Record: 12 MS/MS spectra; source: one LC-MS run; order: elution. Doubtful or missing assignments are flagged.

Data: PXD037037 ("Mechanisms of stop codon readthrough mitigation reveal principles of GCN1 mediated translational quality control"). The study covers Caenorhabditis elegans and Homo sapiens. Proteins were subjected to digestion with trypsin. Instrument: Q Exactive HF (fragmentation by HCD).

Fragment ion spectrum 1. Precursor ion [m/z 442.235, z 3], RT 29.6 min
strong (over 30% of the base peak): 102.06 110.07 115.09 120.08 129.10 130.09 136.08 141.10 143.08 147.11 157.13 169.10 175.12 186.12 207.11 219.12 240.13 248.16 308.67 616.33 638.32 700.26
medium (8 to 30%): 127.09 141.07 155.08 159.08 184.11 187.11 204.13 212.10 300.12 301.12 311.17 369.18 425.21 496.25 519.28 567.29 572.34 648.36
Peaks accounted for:
- 147.11: y1
- 129.10: y1-H2O
- 130.09: y1-NH3
- 616.33: y6
- 240.13: AAP internal
- 308.67: y6++
- 143.08: b2
- 248.16: y2
- 115.09: a2
- 186.12: a3
- 102.06: imm E
- 519.28: y5
- 567.29: b8
- 369.18: PAAE internal
- 425.21: PAAGGA internal
- 311.17: b4
ID: AAAPAAGGAAPAAETK (confident)
Modified residues: none
Calculated monoisotopic mass: 1323.6783 Da
Share of listed intensity explained: 45%
From protein: Large ribosomal subunit protein P1 (rplp-1, P91913)
Order taken from the database: A3-P4, A5-G8, A12-E14

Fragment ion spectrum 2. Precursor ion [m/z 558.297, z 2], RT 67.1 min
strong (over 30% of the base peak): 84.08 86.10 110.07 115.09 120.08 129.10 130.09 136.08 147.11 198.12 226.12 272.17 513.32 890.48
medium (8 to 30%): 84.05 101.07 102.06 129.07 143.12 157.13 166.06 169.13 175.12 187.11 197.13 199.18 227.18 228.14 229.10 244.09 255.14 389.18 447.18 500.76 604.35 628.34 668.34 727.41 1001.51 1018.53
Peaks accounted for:
- 226.12: b2
- 86.10: imm L/I
- 890.48: y7
- 513.32: y4
- 272.17: y2
- 198.12: a2
- 136.08: imm Y
- 727.41: y6
- 628.34: y5
- 255.14: y2-NH3
- 1018.53: y8
- 101.07: imm Q
- 175.12: y1
- 1001.51: y8-NH3
- 500.76: y8-H2O++
- 84.05: imm Q-NH3
- 389.18: b3
- 244.09: DQ internal
ID: PQYVDQIPR (confident)
Modified residues: none
Calculated monoisotopic mass: 1114.5771 Da
Share of listed intensity explained: 57%
From protein: ABC transporter, class E (abce-1, Q9U2K8)
Order taken from the database: Q6-I7

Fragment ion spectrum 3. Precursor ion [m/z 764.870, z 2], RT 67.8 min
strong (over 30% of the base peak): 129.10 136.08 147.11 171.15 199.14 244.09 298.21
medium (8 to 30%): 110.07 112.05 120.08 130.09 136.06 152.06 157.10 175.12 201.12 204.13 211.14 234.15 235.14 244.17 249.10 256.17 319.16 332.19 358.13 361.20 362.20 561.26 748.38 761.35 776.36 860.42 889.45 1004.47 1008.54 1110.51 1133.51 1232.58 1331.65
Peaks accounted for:
- 136.08: imm Y
- 129.10: a2
- 147.11: y1
- 157.10: b2
- 256.17: b3
- 761.35: y7
- 358.13: NQN[Deamidated] internal
- 130.09: y1-NH3
- 860.42: y8
- 319.16: y3
- 1110.51: y10
- 204.13: y2
- 561.26: y5
ID: GVVYSYVAENQN[Deamidated]GK (confident)
Modified residues: deamidation on N12
Calculated monoisotopic mass: 1527.7205 Da
Share of listed intensity explained: 32%
From protein: Probable glycylpeptide N-tetradecanoyltransferase (nmt-1, P46548)
Order taken from the database: G1-V2, S5-Y6, A8-E9, N10-Q11

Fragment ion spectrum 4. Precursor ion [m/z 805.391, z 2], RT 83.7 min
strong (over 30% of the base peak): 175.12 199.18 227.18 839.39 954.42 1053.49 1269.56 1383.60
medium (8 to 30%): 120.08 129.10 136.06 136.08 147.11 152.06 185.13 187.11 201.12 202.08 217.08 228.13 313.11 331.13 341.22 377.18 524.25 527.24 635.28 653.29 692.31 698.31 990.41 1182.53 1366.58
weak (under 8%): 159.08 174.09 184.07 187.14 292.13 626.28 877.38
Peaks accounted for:
- 199.18: a2
- 1383.60: y11
- 175.12: y1
- 954.42: y7
- 1053.49: y8
- 839.39: y6
- 227.18: b2
- 1269.56: y10
- 524.25: y4
- 653.29: y5
- 202.08: NS internal
- 1182.53: y9
- 331.13: NSE internal
- 120.08: imm F
- 692.31: y11++
- 635.28: y10++
- 341.22: b3
- 377.18: y3
- 1366.58: y11-NH3
- 313.11: NSE-H2O internal
- 527.24: y8++
- 228.13: IN internal
- 217.08: SE internal
- 626.28: y10-H2O++
- 174.09: NS-CO internal
- 184.07: NS-H2O internal
ID: LINSEVDK[Carboxymethyl]EFSDR (likely)

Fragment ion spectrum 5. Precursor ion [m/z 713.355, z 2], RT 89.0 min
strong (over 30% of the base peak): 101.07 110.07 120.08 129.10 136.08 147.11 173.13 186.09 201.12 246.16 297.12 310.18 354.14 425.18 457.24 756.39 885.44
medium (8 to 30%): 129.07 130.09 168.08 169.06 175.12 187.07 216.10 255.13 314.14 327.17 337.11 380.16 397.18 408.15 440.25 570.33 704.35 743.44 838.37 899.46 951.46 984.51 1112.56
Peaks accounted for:
- 147.11: y1
- 136.08: imm Y
- 129.10: y1-H2O
- 130.09: y1-NH3
- 216.10: b2
- 704.35: precursor-NH3++
- 743.44: y7
ID: TNSYDTPLGTLDK via the M+1 peak (possible)

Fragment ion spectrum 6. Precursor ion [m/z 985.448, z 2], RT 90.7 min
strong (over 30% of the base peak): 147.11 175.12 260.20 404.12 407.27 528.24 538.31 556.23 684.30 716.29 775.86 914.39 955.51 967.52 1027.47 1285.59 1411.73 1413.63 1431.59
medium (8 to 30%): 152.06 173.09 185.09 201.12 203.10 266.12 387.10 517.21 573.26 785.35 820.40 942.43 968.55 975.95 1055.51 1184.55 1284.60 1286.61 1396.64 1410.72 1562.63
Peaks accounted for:
- 147.11: y1
- 260.20: y2
- 684.30: b6
- 1285.59: y10
- 1027.47: b9
- 556.23: b5
- 1431.59: b12
- 407.27: y3
- 538.31: y4
- 1413.63: y11
- 716.29: b12++
- 775.86: y12++
- 914.39: b8
- 942.43: y7
- 185.09: b2-H2O
- 1562.63: b13
- 975.95: precursor-H2O++
- 785.35: b7
- 1396.64: y11-NH3
- 266.12: HQ internal
- 1055.51: y8
- 203.10: b2
- 1184.55: y9
ID: TTTDHQTEIC[Carbamidomethyl]Q[Deamidated]DMFLK via the M+1 peak (probable)
Modified residues: carbamidomethylation on C10 and deamidation on Q11
Calculated monoisotopic mass: 1967.8605 Da
Share of listed intensity explained: 61%
From protein: Methionine--tRNA ligase, cytoplasmic (mars-1, Q20970)
Order taken from the database: T3-D4, C10-D12

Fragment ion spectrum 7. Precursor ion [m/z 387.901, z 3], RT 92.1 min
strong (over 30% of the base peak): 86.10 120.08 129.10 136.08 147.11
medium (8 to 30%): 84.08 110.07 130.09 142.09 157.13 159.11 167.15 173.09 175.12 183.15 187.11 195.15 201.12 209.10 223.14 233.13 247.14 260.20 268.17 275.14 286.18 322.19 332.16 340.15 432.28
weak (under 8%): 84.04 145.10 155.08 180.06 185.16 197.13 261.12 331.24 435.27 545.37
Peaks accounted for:
- 86.10: imm L/I
- 147.11: y1
- 136.08: imm Y
- 129.10: y1-H2O
- 84.08: imm K-NH3
- 130.09: y1-NH3
- 159.11: a1
- 432.28: y4
- 260.20: y2
- 173.09: TA internal
- 233.13: PY-CO internal
- 286.18: b2
- 268.17: b2-H2O
- 332.16: PYA internal
- 331.24: y3
- 197.13: VP internal
- 145.10: TA-CO internal
- 261.12: PY internal
- 545.37: y5
- 155.08: TA-H2O internal
ID: K[Carboxymethyl]VPYALTAIK (likely)

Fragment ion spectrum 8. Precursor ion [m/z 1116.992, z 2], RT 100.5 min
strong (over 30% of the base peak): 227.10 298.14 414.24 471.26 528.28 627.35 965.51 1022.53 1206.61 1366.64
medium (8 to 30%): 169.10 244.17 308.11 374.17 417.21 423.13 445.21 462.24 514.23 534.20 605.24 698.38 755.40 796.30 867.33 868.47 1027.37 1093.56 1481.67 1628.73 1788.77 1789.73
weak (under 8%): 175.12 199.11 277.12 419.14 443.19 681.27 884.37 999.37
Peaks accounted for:
- 1206.61: y14
- 965.51: y11
- 528.28: y6
- 1022.53: y12
- 298.14: b3
- 1366.64: y15
- 414.24: y4
- 471.26: y5
- 227.10: PE internal
- 627.35: y7
- 374.17: PEF internal
- 1481.67: y16
- 169.10: b2
- 867.33: b7
- 1628.73: y17
- 308.11: FC[Carbamidomethyl] internal
- 1788.77: y18
- 417.21: a4
- 445.21: b4
- 423.13: C[Carbamidomethyl]FD internal
- 1093.56: y13
- 605.24: b5
- 796.30: PEFC[Carbamidomethyl]FD internal
- 244.17: y2
- 534.20: PEFC[Carbamidomethyl] internal
- 1027.37: b8
- 755.40: y9
- 698.38: y8
- 199.11: PE-CO internal
- 681.27: PEFC[Carbamidomethyl]F internal
- 999.37: a8
- 277.12: EF internal
ID: APEFC[Carbamidomethyl]FDC[Carbamidomethyl]P[Oxidation]AGPP[Oxidation]GAVGGP[Oxidation]GPK (likely)

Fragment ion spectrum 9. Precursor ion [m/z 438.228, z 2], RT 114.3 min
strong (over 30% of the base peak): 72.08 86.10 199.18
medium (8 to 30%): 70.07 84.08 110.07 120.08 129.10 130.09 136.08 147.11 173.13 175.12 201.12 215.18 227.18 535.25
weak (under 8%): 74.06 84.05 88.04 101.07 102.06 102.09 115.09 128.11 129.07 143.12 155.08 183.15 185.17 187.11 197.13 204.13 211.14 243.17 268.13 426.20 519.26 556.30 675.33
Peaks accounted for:
- 72.08: imm V
- 129.10: y1-H2O
- 84.08: imm K-NH3
- 173.13: a2
- 147.11: y1
- 201.12: b2
- 130.09: y1-NH3
- 84.05: imm E-H2O
- 101.07: imm Q
- 102.06: imm E
- 204.13: y2
- 675.33: y6
- 88.04: imm D
- 74.06: imm T
- 187.11: y2-NH3
ID: VTVEDQGK (unlikely)

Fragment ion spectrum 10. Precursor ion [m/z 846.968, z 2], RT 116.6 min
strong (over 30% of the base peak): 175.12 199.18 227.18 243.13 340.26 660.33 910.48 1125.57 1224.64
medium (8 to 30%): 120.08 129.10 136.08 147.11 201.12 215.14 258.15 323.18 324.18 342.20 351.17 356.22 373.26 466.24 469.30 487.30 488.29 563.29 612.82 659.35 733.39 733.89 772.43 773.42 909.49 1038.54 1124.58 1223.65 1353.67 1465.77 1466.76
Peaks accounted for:
- 227.18: b2
- 199.18: a2
- 1125.57: y10
- 243.13: LE internal
- 910.48: y8
- 175.12: y1
- 660.33: y6
- 340.26: b3
- 1224.64: y11
- 773.42: y7
- 469.30: b4
- 733.89: y13++
- 1466.76: y13
- 1353.67: y12
- 373.26: y3
- 488.29: y4
- 356.22: ILE internal
- 342.20: LEV internal
- 612.82: y11++
- 1038.54: y9
- 215.14: LE-CO internal
- 563.29: y10++
- 466.24: SQHL internal
ID: LILEVSQHLGDN[Deamidated]VVR (probable); alternatively LILEVSQ[Deamidated]HLGDNVVR (unlikely)
Localization is not certain.
Modified residues: deamidation on N12
Calculated monoisotopic mass: 1691.9206 Da
Share of listed intensity explained: 70%
From protein: ATP synthase subunit beta, mitochondrial (atp-2, P46561)
Order taken from the database: G10-D11

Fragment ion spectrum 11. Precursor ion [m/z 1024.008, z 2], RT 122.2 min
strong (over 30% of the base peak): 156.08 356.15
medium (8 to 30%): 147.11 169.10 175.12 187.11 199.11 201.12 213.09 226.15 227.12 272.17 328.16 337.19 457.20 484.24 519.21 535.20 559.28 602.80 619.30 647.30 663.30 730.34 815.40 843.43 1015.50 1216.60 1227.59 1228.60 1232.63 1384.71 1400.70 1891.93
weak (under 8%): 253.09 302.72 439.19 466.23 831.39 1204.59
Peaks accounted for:
- 156.08: y1
- 356.15: PEE internal
- 227.12: y2
- 647.30: b5
- 226.15: b2
- 328.16: y3
- 730.34: y7
- 815.40: b7
- 1400.70: y13
- 337.19: b3-H2O
- 843.43: y8
- 519.21: PEEY internal
- 457.20: y4
- 484.24: b4
- 1015.50: precursor-NH3++
- 1232.63: y11
- 201.12: LS internal
- 602.80: b10++
- 619.30: a5
- 187.11: SV internal
- 169.10: PA internal
- 1891.93: b17
- 1204.59: b10
- 439.19: y4-H2O
- 466.23: b4-H2O
ID: KPEEYPAP[Oxidation]YLLSSVETAH (possible); alternatively KPEEYP[Oxidation]APYLLSSVETAH (unlikely)
Localization is not certain.

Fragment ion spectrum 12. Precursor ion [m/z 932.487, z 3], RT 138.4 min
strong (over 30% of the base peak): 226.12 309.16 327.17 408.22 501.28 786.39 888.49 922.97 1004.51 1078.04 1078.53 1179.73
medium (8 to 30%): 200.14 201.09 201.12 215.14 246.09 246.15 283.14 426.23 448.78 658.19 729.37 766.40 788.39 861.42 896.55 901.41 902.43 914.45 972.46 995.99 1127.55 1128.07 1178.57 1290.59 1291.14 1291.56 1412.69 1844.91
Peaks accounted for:
- 922.97: y18++
- 1078.04: y20++
- 226.12: PGA internal
- 1004.51: y19++
- 327.17: PGAT internal
- 1844.91: y18
- 426.23: PGATV internal
- 1127.55: y21++
- 729.37: y7-NH3
- 215.14: b2
- 914.45: y18-NH3++
- 766.40: y15++
- 995.99: y19-NH3++
ID: TIPGATVFYPTDAVSAERATELAANTK via the M+1 peak (possible)